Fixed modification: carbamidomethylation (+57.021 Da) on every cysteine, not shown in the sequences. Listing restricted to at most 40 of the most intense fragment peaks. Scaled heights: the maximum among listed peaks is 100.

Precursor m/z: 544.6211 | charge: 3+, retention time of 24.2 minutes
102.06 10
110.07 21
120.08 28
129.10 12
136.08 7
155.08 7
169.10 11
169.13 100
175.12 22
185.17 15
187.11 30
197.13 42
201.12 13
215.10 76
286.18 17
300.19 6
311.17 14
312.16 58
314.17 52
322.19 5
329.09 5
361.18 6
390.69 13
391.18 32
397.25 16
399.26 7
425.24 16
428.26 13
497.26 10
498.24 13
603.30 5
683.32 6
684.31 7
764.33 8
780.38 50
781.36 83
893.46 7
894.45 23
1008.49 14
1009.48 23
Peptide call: VDVIPVN[Deamidated]LPGEHGQ[Deamidated]R
Estimated confidence: 0.95
Monoisotopic mass: 1630.8315 Da
Error: +6.1 ppm
Share of listed intensity explained: 72%
Backbone bonds with an ion: 10 of 14
Taxon: Homo sapiens
Measured neutral mass: 1630.841 Da
Stretches of unproven order: V1-D2, P5-V6, G10-E11, G13-Q14
Peaks accounted for: immonium E at 102.06, immonium H at 110.07, PG internal at 155.08, PV-CO internal at 169.13, y1 at 175.12, a2 at 187.11, PV internal at 197.13, b2 at 215.10, a3 at 286.18, PVN[Deamidated] internal at 312.16, b3 at 314.17, y3 at 361.18, y7²⁺ at 391.18, DVIP internal at 425.24, y4 at 498.24, y11²⁺ at 603.30, y6 at 684.31, y7-NH3 at 764.33, y7 at 781.36, y8 at 894.45, y9 at 1009.48

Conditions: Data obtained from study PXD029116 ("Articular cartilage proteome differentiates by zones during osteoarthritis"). The origin of the sample is Homo sapiens. Sample details: material: articular cartilage; extract: deep zone. Proteolytic enzyme: trypsin. The measurements were made on Q Exactive.